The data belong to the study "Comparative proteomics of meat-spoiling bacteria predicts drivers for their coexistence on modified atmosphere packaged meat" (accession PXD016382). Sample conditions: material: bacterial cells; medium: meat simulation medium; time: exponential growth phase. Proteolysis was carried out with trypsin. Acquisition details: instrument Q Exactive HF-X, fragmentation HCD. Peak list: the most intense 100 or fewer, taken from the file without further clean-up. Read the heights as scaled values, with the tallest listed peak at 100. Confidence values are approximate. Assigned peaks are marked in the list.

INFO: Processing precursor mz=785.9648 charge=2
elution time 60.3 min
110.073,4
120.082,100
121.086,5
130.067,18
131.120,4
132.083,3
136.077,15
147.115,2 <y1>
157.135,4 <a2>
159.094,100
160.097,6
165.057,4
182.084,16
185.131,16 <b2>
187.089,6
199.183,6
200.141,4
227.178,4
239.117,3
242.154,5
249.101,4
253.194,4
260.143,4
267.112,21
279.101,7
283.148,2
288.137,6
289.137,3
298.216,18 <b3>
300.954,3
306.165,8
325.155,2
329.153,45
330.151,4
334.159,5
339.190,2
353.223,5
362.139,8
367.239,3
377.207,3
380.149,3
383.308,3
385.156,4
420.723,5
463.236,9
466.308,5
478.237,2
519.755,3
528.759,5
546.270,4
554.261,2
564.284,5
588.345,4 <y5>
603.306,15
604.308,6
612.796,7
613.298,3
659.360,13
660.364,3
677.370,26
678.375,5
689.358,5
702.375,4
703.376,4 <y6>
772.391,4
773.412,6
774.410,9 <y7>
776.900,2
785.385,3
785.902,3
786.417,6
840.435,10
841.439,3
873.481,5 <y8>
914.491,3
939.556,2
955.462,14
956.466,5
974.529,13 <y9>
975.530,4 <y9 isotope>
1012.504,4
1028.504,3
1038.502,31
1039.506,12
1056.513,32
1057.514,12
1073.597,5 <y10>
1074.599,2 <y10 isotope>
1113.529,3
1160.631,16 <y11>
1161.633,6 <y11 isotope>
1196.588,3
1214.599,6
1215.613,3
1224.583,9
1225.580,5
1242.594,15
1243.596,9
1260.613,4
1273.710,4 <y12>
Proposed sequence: IALISVTVADLDNVK 90%
Elemental formula: C70H123N17O23
Mass error: +11.0 ppm
Explained intensity: 13%
Cleavages seen: 10 of 14
Species: Leuconostoc gasicomitatum
Order not fixed by the main ion series: I1-A2, L11-V14
Probably mixed in: HEPVTIYDTWFY [z=2] - y1 (182.084), b2 (267.112), y2 (329.153), b4 (463.236), b5 (564.284), b6 (677.370), b7 (840.435), b8 (955.462), b9 (1056.513), b10 (1242.594)